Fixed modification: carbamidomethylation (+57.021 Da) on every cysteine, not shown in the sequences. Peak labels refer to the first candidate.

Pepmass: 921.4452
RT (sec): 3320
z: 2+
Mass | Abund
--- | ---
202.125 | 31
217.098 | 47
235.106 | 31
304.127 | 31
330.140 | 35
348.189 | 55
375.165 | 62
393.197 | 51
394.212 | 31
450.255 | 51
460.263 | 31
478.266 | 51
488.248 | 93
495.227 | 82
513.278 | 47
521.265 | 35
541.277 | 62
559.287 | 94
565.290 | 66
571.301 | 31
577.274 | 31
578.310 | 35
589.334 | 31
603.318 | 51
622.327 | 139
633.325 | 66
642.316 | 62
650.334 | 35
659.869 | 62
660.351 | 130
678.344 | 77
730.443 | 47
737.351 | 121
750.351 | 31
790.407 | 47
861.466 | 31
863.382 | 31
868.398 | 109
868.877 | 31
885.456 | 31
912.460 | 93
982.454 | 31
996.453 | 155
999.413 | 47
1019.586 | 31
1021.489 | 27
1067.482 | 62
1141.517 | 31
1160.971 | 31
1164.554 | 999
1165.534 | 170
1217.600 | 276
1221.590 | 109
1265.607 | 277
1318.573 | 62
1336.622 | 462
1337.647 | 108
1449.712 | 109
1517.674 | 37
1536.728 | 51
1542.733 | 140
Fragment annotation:
- y5, 622.33
- y6, 737.35
- y7, 868.40
- y8, 996.45
- y9, 1067.48
- y10, 1164.55
- y11, 1265.61
- y12, 1336.62
- y13, 1449.71
- y14, 1536.73
- b7, 678.34
- b4-H2O, 375.17
- b5-H2O, 488.25
- b6-H2O, 559.29
- internal-SF-H2O, 217.10
- internal-SF, 235.11
- internal-FSL, 348.19
Best candidate: ASFSLATPAQMDTAFQR
Chance of being right: 0.99
Mods: none; Error: -1.1 ppm; Observed mass: 1840.876 Da; Order taken from the database: A1-F3, T13-R17

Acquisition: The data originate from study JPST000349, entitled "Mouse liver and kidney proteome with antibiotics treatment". Species: Mus musculus. Digestion enzyme: trypsin. Instrument of acquisition: TripleTOF 5600.